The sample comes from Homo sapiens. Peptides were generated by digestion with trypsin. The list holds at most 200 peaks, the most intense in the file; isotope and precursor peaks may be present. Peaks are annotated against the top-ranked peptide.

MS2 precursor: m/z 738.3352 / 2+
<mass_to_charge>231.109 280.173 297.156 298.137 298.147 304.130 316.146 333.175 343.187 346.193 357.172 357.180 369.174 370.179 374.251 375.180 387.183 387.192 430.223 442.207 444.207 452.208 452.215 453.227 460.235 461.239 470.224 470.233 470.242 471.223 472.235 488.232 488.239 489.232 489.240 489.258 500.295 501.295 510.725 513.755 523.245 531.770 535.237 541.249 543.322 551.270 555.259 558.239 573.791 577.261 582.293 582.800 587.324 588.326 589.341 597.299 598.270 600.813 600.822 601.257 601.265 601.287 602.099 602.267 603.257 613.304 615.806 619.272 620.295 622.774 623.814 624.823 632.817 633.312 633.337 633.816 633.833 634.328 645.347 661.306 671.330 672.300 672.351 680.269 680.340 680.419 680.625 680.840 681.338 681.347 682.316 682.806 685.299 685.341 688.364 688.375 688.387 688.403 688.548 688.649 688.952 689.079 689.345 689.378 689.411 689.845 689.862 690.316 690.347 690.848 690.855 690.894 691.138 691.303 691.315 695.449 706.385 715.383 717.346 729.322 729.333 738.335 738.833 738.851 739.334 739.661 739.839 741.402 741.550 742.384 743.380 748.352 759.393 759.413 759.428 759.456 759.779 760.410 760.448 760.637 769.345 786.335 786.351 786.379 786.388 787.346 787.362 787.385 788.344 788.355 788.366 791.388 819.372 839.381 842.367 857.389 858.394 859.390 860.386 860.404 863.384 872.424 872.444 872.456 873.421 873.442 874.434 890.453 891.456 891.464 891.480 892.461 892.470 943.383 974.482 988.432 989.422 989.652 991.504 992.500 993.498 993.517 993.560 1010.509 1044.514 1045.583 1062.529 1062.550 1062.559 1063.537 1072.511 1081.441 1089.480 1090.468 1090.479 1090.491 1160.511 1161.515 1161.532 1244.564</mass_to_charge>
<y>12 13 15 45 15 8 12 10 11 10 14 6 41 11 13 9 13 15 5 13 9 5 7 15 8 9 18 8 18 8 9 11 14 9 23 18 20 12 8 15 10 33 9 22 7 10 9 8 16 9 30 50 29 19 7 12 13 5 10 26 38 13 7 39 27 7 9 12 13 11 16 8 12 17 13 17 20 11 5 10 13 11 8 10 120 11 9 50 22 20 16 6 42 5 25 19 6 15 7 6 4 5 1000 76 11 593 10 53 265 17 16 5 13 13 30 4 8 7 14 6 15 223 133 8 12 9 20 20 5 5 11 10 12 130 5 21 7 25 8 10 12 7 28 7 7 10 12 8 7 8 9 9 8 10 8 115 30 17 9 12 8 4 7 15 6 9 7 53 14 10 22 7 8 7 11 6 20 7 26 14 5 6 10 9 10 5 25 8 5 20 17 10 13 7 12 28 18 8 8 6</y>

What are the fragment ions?
374.251: y3+ +ARK
541.249: y4+ +S(ph)
598.270: y5+ +G
685.299: y6+ +S
786.351: y7+ +T
857.389: y8+ +A
988.432: y9+ +M
1089.480: y10+ +T
1160.511: y11+ +A
316.146: b3+ +(ac)-ATT
387.183: b4+ +A
488.232: b5+ +T
619.272: b6+ +M
690.316: b7+ +A
523.245: y4-H2O+
500.295: y5-H3PO4+
587.324: y6-H3PO4+
688.375: y7-H3PO4+
759.413: y8-H3PO4+
839.381: y8-H2O+
890.453: y9-H3PO4+
991.504: y10-H3PO4+
1062.529: y11-H3PO4+
531.770: y11-H3PO4++
582.293: y12-H3PO4++
622.774: y12-NH3++
632.817: y13-H3PO4++
298.137: b3-H2O+
369.174: b4-H2O+
470.224: b5-H2O+
601.265: b6-H2O+
672.300: b7-H2O+
689.345: prec-H3PO4++
729.333: prec-H2O++
738.335: prec++
304.130: int. ATM
370.179: b4-H2O+ M+1
501.295: y5-H3PO4+ M+1
588.326: y6-H3PO4+ M+1
689.845: prec-H3PO4++ M+1
690.347: prec-H3PO4++ M+2
690.848: prec-H3PO4++ M+3
738.833: prec++ M+1
739.334: prec++ M+2
739.839: prec++ M+3
858.394: y8+ M+1
859.390: y8+ M+2
860.386: y8+ M+3
891.456: y9-H3PO4+ M+1
892.461: y9-H3PO4+ M+2
992.500: y10-H3PO4+ M+1
993.498: y10-H3PO4+ M+2
1063.537: y11-H3PO4+ M+1
1090.479: y10+ M+1
1161.515: y11+ M+1

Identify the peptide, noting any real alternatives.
{"(ac)-ATTATMATSGS(ph)ARK": "firm, 99%"}

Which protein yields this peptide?
Eukaryotic initiation factor 4A-III (EIF4A3, P38919), residues 2 to 15.

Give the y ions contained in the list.
y3, y4, y5, y6, y7, y8, y9, y10 and y11.

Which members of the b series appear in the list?
b3, b4, b5, b6 and b7.

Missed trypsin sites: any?
Number missed: 1, directly after R13.